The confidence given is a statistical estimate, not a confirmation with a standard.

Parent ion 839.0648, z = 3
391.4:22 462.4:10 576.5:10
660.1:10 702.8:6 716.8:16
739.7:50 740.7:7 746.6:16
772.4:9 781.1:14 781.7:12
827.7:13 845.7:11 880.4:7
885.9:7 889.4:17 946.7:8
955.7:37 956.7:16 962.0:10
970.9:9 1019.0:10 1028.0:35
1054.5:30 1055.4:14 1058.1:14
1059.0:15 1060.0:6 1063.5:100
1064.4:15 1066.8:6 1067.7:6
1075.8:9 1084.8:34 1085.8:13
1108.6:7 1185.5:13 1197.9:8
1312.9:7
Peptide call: YHFNAIVTEQDLEDTYNAPFK [99%]
Mods: none
Calculated monoisotopic mass: 2514.1703 Da
Precursor mass error: +0.9 ppm
Share of listed intensity explained: 53%
Bond coverage: 13 of 20
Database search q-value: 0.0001
Measured neutral mass: 2514.173 Da
Order not shown by the fragments: Y1-I6, D14-T15, P19-F20
Annotated peaks: y6 at 739.7, y8 at 955.7, y9 at 1084.8, y3 at 391.4, b15++ at 889.4, b6 at 746.6, b12++ at 716.8, y8 iso1 at 956.7, b13++ at 781.1, b20++ at 1185.5, y9 iso1 at 1085.8, b7 at 845.7, b11++ at 660.1, y5 at 576.5, y4 at 462.4, b16++ at 970.9, b9 at 1075.8, y10 at 1197.9, b8 at 946.7, y6 iso1 at 740.7, y11 at 1312.9, y15++ at 885.9, y9-H2O at 1066.8

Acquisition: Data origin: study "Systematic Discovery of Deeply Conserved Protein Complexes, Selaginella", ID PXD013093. The sample under study is from Selaginella moellendorffii. The sample: run type: fraction series; material: green tissue; extract: native protein extract, size exclusion chromatography; fraction: SEC fraction 26. Protein digestion was performed with trypsin. Spectra from Orbitrap Fusion Lumos. Fragment m/z values are accurate only to about 0.5.